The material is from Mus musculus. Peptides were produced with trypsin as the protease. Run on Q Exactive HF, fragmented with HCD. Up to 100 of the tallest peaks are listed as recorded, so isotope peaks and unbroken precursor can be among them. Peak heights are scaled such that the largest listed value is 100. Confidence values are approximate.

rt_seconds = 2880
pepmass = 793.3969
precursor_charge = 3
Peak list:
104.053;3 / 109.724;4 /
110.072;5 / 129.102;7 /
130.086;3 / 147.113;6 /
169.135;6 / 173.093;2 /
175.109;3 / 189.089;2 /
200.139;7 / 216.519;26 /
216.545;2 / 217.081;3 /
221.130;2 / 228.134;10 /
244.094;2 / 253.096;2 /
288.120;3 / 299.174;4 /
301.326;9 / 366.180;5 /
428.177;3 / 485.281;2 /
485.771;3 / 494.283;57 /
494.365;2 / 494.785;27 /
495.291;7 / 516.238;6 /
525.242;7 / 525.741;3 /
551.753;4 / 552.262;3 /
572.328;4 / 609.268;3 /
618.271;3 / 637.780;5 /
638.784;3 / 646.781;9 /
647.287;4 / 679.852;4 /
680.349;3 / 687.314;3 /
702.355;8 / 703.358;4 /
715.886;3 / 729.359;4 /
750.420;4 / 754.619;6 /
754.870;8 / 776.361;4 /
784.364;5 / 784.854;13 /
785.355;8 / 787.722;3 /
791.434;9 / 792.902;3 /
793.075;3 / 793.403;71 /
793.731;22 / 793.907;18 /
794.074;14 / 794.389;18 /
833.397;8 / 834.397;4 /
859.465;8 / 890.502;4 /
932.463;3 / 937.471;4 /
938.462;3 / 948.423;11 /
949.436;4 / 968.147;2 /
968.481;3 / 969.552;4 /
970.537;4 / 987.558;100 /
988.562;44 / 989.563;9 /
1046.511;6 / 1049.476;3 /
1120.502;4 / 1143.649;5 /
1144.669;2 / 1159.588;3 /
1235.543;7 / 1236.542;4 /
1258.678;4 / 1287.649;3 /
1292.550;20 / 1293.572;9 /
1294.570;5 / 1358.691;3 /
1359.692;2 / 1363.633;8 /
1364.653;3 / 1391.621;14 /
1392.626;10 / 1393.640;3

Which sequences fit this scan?
1. GSNRSSLMDTADGVPVNSRVSTK	99%

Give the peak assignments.
104.053: M immonium, 129.102: y1-H2O, 130.086: y1-NH3, 147.113: y1, 173.093: int(TA), 189.089: int(ST), 217.081: int(DT), 244.094: int(ADG), 288.120: int(DTA), 485.281: y9-H2O^2+, 485.771: y9-NH3^2+, 494.283: y9^2+, 494.785: y9^2+ M+1, 495.291: y9^2+ M+2, 516.238: b10-H2O^2+, 525.242: b10^2+, 525.741: b10^2+ M+1, 551.753: b11-H2O^2+, 572.328: y11^2+, 609.268: b12-H2O^2+, 618.271: b12^2+, 637.780: b13-H2O^2+, 646.781: b13^2+, 647.287: b13^2+ M+1, 687.314: b14-H2O^2+, 702.355: b7, 703.358: b7 M+1, 715.886: y14^2+, 791.434: y7, 833.397: b8, 834.397: b8 M+1, 890.502: y8, 948.423: b9, 969.552: y9-H2O, 970.537: y9-NH3, 987.558: y9, 988.562: y9 M+1, 989.563: y9 M+2, 1049.476: b10, 1120.502: b11, 1143.649: y11, 1235.543: b12, 1236.542: b12 M+1, 1258.678: y12, 1292.550: b13, 1363.633: a14, 1391.621: b14, 1392.626: b14 M+1, 1393.640: b14 M+2

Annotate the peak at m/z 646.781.
The signal at m/z 646.781 corresponds to b13^2+, namely the first 13 residues (GSNRSSLMDTADG), charge 2+.

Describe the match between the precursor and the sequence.
The deviation from the calculated m/z of 793.3958 is +1.4 ppm.

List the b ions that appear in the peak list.
b7, b8, b9, b10, b11, b12, b13 and b14.